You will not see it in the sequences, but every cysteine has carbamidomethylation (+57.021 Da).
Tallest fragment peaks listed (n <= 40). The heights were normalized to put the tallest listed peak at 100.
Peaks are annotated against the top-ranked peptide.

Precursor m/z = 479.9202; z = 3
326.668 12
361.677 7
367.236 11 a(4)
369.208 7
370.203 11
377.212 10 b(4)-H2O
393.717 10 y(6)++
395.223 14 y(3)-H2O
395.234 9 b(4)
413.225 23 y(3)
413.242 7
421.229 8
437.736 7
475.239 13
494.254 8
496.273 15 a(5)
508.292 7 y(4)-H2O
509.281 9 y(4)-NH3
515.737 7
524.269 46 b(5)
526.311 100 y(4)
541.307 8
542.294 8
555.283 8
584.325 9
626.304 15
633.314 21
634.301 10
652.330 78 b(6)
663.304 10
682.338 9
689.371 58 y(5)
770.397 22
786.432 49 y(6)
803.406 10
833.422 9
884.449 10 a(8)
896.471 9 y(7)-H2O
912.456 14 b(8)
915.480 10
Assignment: PPSLEQPYLTHR - 99%
Mods: none
Elemental formula: C65H100N18O19
Calculated mass: 1436.7412 Da
Precursor error: -1.7 ppm
Bond coverage: 6 of 11
Protein match: WD repeat-containing protein 46 (Wdr46, Q9Z0H1)
Residues: 433-444
Species: Mus musculus
Observed mass: 1436.739 Da
Residues whose order the peaks leave open: P1-L4, T10-R12

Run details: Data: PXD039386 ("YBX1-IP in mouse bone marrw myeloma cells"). Biological source: Mus musculus. Proteins interacting with YBX1 were immunoprecipitated from total lysate of mouse bone marrow myeloma cells using a YBX1 antibody and identified by mass spectrometry. Cell lysis, YBX1 immunoprecipitation, SDS-PAGE, in-gel reduction (DTT), alkylation (iodoacetamide) and trypsin digestion, peptide extraction with acetonitrile/formic acid; LC-MS/MS on Q Exactive HF. Digest: trypsin. Spectra were recorded on Q Exactive HF using CID fragmentation.